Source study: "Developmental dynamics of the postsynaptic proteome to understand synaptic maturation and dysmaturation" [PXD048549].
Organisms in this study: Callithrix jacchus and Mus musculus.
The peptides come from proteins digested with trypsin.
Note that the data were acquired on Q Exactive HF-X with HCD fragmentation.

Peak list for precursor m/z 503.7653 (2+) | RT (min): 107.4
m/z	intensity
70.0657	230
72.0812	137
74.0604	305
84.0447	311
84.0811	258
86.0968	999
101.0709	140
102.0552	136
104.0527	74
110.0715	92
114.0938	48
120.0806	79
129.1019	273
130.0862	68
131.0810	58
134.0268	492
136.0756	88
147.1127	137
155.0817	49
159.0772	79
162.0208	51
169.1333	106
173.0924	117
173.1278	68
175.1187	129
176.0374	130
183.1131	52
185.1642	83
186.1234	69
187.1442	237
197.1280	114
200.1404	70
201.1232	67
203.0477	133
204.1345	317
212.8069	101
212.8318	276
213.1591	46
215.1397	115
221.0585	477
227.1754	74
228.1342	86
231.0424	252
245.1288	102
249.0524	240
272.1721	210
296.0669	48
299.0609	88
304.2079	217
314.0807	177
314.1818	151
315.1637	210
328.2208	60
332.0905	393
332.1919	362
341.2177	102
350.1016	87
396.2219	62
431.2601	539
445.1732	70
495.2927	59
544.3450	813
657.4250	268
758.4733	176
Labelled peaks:
y1 147.1127
y2 204.1345
y3 332.1919
y4 431.2601
y5 544.3450
y6 657.4250
y7 758.4733
b2 249.0524
b3 350.1016
y1-H2O 129.1019
y1-NH3 130.0862
y2-H2O 186.1234
y3-H2O 314.1818
y3-NH3 315.1637
b2-H2O 231.0424
b3-H2O 332.0905
b4-H2O 445.1732
a1 134.0268
a2 221.0585
int(LV-CO) 185.1642
int(TI-CO) 187.1442
int(TI-H2O) 197.1280
int(VQ-CO) 200.1404
int(LV) 213.1591
int(TI) 215.1397
int(IL) 227.1754
int(VQ) 228.1342
int(TIL) 328.2208
int(LVQ) 341.2177
imm. V 72.0812
imm. T 74.0604
imm. Q-NH3 84.0447
imm. K-NH3 84.0811
imm. L/I 86.0968
imm. Q 101.0709
Possible sequences:
1. C[Carboxymethyl]STILVQGK [0.99]
Formula: C42H75N11O15S
Theoretical neutral mass: 1005.5165 Da
Precursor error: -0.4 ppm
Bonds covered: 7 of 8
Precursor neutral mass: 1005.516 Da